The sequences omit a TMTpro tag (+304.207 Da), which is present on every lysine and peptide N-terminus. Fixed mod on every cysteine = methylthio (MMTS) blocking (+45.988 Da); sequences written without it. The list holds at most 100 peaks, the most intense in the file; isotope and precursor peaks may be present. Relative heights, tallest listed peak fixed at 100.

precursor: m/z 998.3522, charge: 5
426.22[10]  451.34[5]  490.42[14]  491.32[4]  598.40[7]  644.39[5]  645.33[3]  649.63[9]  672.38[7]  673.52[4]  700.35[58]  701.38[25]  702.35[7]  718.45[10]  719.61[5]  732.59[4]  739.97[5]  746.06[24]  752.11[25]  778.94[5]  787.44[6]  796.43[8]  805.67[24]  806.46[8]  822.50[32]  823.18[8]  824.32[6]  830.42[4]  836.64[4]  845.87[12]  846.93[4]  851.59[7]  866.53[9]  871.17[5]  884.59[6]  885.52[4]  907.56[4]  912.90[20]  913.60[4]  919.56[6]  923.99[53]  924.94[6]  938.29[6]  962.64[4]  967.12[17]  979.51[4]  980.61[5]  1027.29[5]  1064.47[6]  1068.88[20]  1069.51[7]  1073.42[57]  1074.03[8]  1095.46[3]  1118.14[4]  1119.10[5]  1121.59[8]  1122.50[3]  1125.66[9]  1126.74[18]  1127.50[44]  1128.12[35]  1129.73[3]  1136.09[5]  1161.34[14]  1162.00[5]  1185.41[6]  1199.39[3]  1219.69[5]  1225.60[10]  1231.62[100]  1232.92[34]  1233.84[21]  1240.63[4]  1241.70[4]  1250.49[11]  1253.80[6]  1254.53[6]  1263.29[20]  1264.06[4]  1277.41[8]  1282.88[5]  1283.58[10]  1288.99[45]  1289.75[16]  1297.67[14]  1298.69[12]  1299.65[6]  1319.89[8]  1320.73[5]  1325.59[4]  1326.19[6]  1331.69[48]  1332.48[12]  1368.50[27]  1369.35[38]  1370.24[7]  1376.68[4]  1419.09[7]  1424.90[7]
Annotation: 451.34 y1 +K, 718.45 y4 +PVA, 805.67 y5 +S, 1232.92 y20²⁺, 822.50 y20³⁺, 1319.89 y22²⁺ +SS, 1368.50 y23²⁺ +P, 912.90 y23³⁺, 1250.49 y30³⁺, 490.42 b2 +NA, 700.35 b4 +PL, 884.59 b6 +PS, 1125.66 b8 +LQ, 1297.67 b10 +N[Deamidated]G, 649.63 b10²⁺, 866.53 b6-H2O, 491.32 b2+i, 701.38 b4+i, 719.61 y4+i, 885.52 b6+i, 1298.69 b10+i
Candidates, best first:
1. NAPLPSLQN[Deamidated]GPNTPNKPSSPPPPQQFVVQHSLFGSPVAK - moderate
2. NAPLPSLQ[Deamidated]NGPNTPNKPSSPPPPQQFVVQHSLFGSPVAK - very weak
The fragments leave the site open.
Protein: Myocardin-related transcription factor B (MRTFB, Q9ULH7)
Protein's organism: Homo sapiens
Neutral mass: 4986.725 Da

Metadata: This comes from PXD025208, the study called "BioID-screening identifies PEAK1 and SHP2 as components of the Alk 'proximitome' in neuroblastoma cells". The specimen is from Homo sapiens. Streptavidin pull-down of biotinylated proteins, on-bead LysC/trypsin digestion, TMTpro 16-plex labelling, high-pH reversed-phase fractionation into 5 fractions; nanoLC C18 on Orbitrap Fusion Lumos, SPS-MS3 reporter quantitation. Enzymatic digestion was performed using trypsin. These are CID spectra acquired on Orbitrap Fusion Lumos. Fragments were measured at unit resolution, so match them within 0.5 m/z.